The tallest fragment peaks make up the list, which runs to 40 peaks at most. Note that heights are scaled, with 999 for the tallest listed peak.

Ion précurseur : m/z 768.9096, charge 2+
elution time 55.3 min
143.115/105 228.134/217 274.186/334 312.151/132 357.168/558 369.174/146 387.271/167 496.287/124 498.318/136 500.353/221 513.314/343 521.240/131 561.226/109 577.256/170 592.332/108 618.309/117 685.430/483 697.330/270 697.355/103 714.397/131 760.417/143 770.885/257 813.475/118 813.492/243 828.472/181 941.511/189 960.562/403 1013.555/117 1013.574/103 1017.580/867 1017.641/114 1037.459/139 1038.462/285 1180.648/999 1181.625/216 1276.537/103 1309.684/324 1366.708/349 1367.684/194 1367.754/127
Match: (+57.02)-LGEYGFQNALIVR
ID confidence: fairly high, 90%
Matched intensity: 52%; Backbone bonds with an ion: 10 of 12; Protein: Albumin (ALB, P02769); Position in protein: 421-433; Species: Bos taurus; Residues the ladder does not order: N8-A9, V12-R13
Peak assignments:
143.115: a1
228.134: b2
274.186: y2
387.271: y3
500.353: y4
577.256: b5
685.430: y6
813.492: y7
960.562: y8
1017.580: y9
1037.459: b9
1180.648: y10
1309.684: y11
1366.708: y12

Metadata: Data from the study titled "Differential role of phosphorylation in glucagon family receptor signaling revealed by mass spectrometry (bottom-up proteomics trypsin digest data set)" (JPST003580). The material is from Homo sapiens. Sample details: strain: FreeStyle 293-F; material: cells; treatment: glucagon (1-29); dose: 1 µM; time: 10 min. The digest was prepared with trypsin.